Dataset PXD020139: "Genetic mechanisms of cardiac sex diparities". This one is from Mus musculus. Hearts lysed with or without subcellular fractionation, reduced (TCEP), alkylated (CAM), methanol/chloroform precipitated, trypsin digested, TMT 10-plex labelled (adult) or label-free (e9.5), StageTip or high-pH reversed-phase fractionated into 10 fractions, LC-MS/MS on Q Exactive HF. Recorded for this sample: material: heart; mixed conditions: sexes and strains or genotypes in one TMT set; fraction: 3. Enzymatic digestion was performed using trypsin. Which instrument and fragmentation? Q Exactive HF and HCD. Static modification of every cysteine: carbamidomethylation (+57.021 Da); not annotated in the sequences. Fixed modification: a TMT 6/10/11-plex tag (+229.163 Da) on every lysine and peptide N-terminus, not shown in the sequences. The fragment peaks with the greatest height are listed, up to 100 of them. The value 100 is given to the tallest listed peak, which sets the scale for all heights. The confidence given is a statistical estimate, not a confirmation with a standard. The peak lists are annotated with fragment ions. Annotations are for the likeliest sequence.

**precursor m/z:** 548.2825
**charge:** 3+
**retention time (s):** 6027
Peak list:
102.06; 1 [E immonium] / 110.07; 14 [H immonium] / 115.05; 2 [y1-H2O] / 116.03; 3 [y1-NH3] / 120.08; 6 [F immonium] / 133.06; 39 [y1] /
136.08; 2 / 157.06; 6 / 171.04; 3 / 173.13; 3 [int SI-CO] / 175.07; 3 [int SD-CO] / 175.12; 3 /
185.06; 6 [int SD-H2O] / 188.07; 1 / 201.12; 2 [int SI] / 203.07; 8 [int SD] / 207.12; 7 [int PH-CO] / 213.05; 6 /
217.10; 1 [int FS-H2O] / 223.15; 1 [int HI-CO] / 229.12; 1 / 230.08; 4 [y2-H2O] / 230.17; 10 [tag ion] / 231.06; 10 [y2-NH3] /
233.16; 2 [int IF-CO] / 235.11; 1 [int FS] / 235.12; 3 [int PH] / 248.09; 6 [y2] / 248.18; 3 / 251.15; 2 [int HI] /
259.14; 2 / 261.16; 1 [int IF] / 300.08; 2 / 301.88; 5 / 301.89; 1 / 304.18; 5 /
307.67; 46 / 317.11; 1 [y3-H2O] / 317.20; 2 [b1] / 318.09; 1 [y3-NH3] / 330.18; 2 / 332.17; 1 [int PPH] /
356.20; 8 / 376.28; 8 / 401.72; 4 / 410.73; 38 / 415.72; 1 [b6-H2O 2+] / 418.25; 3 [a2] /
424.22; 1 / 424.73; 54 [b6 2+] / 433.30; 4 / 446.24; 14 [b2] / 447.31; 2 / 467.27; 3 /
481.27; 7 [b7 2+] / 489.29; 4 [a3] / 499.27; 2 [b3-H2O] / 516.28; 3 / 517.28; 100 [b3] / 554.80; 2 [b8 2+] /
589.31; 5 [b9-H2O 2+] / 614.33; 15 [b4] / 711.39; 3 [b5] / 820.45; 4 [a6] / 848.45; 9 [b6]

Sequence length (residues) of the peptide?
13 amino acid residues.

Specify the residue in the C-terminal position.
N = asparagine.

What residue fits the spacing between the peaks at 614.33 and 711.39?
Gap: 97.06 | Match: proline (P) | Residue mass: 97.05

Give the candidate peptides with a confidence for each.
SEAPPHIFSISDN
Conf.: 99%

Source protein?
Myosin-6 (Myh6, Q02566), residues 148 to 160; the same sequence is also encoded elsewhere (other genes: 1).